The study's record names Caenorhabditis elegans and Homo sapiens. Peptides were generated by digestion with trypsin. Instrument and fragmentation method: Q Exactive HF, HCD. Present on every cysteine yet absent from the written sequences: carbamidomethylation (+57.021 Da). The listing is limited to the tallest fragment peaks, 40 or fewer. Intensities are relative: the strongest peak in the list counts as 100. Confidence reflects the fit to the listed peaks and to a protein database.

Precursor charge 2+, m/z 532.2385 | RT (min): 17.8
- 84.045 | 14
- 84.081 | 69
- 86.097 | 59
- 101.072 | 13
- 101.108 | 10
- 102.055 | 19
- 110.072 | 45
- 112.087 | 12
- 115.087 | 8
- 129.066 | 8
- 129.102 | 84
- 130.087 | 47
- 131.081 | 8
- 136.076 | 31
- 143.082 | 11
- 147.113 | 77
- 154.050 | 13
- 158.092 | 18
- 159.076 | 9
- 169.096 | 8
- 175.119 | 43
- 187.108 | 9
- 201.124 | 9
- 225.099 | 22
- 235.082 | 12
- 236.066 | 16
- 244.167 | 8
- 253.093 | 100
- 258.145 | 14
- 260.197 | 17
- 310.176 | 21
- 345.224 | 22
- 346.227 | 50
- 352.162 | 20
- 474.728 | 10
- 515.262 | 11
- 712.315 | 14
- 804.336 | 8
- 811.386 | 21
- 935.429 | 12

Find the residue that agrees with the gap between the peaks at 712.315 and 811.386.
They sit 99.071 apart, and that matches valine (V) (residue mass 99.068).

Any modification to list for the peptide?
Nope.

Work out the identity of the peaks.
{"y1": 147.113, "y2": 310.176, "y6": 712.315, "y7": 811.386, "y8^2+": 474.728, "b2": 253.093, "b3": 352.162, "y1-H2O": 129.102, "y1-NH3": 130.087, "b2-H2O": 235.082, "a2": 225.099, "int. SA-CO": 131.081, "int. SA": 159.076, "int. VS-H2O": 169.096, "int. VS": 187.108, "int. VSA": 258.145, "immonium E-H2O": 84.045, "immonium K-NH3": 84.081, "immonium K": 101.108, "immonium E": 102.055, "immonium H": 110.072, "immonium Y": 136.076}

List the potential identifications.
DHVSADEYK (almost certain)

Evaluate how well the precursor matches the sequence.
By calculation the m/z is 532.2382, which means an error of +0.6 ppm.

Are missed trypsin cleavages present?
No missed cleavages.

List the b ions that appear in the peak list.
b2 and b3.

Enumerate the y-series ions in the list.
y1, y2, y6, y7 and y8.